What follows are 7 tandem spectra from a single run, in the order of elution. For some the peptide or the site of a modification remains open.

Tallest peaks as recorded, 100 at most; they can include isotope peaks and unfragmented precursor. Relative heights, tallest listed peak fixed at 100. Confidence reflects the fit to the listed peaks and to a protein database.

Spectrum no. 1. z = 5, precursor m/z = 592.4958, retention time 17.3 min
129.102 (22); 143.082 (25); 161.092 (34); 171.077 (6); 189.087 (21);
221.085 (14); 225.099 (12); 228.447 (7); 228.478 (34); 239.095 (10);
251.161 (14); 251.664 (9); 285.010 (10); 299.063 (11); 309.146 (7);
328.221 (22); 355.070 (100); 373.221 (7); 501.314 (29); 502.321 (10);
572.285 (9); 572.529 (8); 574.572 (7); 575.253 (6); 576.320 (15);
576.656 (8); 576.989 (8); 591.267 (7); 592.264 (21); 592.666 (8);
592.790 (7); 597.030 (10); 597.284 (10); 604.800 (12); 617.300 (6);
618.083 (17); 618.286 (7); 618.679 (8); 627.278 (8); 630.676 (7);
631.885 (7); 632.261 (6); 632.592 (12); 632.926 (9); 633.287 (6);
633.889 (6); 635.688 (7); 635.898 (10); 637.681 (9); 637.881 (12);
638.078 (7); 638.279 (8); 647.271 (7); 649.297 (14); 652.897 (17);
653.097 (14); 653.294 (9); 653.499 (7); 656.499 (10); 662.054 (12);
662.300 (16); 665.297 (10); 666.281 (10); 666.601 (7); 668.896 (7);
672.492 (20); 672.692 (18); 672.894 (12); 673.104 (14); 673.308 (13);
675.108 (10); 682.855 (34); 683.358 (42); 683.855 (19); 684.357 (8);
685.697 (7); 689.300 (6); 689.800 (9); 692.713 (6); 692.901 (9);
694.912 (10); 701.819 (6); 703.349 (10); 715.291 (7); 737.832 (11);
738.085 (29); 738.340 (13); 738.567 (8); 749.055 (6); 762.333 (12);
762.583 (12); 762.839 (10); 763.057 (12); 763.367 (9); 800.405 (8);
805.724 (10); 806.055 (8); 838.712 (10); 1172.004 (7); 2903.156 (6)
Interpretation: unknown

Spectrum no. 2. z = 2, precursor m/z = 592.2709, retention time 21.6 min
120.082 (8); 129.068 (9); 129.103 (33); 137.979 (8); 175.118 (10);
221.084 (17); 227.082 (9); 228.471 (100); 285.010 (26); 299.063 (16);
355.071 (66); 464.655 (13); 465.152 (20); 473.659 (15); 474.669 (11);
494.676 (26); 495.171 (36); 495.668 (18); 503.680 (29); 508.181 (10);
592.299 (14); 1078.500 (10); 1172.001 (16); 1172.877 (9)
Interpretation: unassigned

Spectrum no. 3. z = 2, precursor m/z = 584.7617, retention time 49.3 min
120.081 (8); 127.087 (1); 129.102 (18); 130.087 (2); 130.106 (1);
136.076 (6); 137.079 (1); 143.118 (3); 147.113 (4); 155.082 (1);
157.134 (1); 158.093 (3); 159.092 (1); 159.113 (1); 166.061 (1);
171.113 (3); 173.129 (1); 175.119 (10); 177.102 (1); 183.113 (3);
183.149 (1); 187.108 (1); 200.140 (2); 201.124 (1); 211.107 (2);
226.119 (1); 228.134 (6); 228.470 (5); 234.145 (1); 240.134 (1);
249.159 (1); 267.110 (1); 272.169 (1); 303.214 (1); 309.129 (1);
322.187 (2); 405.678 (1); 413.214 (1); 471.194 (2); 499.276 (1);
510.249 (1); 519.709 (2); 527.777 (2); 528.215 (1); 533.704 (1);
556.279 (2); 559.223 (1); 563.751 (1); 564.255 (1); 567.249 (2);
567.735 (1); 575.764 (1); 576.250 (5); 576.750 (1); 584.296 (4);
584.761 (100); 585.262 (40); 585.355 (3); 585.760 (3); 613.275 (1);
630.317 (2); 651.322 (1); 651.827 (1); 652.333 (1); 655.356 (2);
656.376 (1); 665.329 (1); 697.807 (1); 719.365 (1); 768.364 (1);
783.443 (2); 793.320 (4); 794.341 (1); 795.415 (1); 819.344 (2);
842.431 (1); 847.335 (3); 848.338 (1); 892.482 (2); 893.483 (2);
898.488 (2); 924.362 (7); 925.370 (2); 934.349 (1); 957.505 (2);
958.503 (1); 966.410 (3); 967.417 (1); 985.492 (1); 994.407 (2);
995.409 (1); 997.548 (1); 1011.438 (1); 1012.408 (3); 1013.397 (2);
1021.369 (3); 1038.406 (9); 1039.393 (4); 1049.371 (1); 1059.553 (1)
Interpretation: no confident match

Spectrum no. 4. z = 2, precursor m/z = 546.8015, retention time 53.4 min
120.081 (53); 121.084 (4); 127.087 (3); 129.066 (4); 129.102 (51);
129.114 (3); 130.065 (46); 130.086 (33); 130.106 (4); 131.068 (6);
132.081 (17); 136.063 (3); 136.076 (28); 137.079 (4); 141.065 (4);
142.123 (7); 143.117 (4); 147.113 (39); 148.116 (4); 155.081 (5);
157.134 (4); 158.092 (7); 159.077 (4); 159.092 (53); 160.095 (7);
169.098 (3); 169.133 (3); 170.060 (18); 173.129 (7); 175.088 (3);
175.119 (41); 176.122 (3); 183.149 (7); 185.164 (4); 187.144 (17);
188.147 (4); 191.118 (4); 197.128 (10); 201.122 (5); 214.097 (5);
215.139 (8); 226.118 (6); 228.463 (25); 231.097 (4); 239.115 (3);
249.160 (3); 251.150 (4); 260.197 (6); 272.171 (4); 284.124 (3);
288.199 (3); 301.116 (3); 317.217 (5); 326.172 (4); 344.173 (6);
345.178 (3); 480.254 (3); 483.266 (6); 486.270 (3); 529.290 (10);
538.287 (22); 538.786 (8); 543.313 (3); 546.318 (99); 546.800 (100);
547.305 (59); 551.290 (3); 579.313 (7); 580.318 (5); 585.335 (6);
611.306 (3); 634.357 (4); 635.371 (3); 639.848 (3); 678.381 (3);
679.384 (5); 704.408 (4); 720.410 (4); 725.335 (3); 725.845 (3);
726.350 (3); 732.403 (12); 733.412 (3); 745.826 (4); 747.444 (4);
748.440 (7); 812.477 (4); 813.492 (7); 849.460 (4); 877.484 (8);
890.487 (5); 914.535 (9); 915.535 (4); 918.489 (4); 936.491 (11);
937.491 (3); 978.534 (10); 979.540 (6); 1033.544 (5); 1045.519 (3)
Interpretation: RSELVFWR (0.95)
Molecular formula: C51H77N15O12
Share of listed intensity explained: 39%
Source protein: Tubulin epsilon and delta complex protein 1 (TEDC1, Q86SX3)
Species: Homo sapiens
Ions assigned:
F immonium	120.08
F immonium isotope	121.08
a1	129.11
y1-NH3	158.09
W immonium	159.09
W immonium isotope	160.10
y1	175.12
y1 isotope	176.12
y2-NH3	344.17
y2-NH3 isotope	345.18
b4	486.27
precursor-NH3++	538.29
precursor-NH3++ isotope	538.79
precursor++	546.80
precursor++ isotope	547.31
b5	585.34
a6	704.41
y5	720.41
b6	732.40
b6 isotope	733.41
y6	849.46
a7	890.49
b7	918.49
y7	936.49
y7 isotope	937.49

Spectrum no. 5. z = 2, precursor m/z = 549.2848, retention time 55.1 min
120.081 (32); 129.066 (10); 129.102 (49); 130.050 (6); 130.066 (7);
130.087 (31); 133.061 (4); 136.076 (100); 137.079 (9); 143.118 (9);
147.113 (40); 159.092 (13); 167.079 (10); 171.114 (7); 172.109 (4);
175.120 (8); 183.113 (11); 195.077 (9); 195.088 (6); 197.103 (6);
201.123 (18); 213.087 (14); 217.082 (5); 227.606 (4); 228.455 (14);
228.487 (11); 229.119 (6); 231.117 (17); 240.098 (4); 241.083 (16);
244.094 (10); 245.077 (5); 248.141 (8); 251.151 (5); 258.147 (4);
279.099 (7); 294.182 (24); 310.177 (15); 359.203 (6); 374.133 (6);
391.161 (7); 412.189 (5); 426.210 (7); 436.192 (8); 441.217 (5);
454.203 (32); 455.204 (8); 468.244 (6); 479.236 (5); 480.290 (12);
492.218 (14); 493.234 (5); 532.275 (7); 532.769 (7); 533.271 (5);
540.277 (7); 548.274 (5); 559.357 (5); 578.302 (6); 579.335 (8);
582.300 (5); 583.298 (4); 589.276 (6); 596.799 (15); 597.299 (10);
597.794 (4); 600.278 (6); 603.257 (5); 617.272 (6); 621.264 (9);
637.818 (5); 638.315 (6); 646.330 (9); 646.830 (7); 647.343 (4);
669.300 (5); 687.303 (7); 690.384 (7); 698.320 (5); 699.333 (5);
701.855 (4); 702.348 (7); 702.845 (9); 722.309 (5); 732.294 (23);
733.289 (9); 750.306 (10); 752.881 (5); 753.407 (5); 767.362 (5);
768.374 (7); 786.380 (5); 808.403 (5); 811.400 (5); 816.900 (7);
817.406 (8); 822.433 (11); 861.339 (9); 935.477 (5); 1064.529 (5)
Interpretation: QFDQVSVFK (0.85)
Molecular formula: C51H76N12O15
Share of listed intensity explained: 24%
Source protein: Zinc finger MYM-type protein 4 (ZMYM4, Q5VZL5)
Species: Homo sapiens
Ions assigned:
F immonium	120.08
y1-H2O	129.10
y1-NH3	130.09
y1	147.11
a2	248.14
y2	294.18
b3-NH3	374.13
b3	391.16
precursor-H2O++	540.28
b5-H2O	600.28
b6-H2O	687.30
y6-NH3	690.38
b7-H2O	786.38
y7	822.43
Further peaks fit a co-eluting peptide: EEGRYDEEVEVYRHHLEQMYK/5 at m/z 548.66, with y2 310.18, y3 441.22, y5 698.32, b6 750.31, y6 811.40

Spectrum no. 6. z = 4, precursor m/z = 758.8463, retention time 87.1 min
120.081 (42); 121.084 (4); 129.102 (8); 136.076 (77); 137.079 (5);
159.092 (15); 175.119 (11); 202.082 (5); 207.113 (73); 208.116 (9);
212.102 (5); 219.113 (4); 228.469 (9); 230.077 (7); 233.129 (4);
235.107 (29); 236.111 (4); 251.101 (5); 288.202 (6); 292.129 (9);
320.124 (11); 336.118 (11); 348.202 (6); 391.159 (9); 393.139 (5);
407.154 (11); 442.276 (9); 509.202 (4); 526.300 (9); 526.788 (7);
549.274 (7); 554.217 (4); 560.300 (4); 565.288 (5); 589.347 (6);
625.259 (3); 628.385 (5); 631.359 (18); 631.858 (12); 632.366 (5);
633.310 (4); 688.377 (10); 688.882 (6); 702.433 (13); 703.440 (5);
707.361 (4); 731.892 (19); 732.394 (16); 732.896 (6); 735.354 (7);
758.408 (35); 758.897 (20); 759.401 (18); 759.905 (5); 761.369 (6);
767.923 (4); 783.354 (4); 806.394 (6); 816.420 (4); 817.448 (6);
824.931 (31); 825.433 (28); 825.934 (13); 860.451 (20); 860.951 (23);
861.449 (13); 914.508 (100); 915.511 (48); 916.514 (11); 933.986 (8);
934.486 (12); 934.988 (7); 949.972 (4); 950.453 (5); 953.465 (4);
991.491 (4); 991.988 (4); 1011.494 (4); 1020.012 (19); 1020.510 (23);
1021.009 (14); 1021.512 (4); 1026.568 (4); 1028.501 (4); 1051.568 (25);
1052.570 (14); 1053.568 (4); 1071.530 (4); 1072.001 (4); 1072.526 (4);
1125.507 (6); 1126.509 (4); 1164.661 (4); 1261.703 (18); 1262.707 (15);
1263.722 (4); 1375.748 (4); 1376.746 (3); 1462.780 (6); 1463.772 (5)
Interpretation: unassigned
Some peaks fit a peptide that may have been co-isolated: AYGDFAWSNPLHPDIFPGLR/3 at m/z 758.38, with y1 175.12, b2 235.11, y2 288.20, b3 292.13, b4 407.15, y4 442.28, y5 589.35, b6 625.26, y6 702.43, y8 914.51, y9 1051.57, y11 1261.70, y12 1375.75, y13 1462.78

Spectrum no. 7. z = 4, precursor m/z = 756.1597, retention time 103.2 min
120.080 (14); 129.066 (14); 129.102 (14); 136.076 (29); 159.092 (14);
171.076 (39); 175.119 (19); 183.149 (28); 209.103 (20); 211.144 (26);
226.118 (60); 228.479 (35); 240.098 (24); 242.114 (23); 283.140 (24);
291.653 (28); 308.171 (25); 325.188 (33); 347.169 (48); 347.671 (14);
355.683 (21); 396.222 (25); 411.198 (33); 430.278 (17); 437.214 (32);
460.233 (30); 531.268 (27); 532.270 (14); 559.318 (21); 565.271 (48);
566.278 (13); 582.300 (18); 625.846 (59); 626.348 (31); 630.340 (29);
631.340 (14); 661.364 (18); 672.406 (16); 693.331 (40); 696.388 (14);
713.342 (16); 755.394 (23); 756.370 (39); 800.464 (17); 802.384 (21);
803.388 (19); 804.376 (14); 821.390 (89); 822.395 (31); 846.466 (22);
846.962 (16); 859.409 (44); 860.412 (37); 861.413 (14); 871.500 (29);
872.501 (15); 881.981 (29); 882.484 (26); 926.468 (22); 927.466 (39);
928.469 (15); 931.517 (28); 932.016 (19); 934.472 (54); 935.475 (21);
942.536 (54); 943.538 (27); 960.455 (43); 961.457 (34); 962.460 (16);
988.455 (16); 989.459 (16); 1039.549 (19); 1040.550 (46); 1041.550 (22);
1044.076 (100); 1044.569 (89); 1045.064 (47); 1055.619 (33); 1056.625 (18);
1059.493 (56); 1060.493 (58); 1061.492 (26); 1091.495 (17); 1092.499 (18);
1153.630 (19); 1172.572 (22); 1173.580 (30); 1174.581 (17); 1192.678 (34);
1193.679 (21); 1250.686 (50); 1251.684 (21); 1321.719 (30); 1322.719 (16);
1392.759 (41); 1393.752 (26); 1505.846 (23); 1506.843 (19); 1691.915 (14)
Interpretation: unidentified

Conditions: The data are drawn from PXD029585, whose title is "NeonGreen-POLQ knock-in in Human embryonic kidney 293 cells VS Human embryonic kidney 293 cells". Sample: Homo sapiens. Experimental condition: strain: HEK-293T; material: nuclear extract; extract: mNeonGreen-Trap immunoprecipitation. Proteolysis was carried out with trypsin. MS instrument: Orbitrap Exploris 480 | fragmentation: HCD.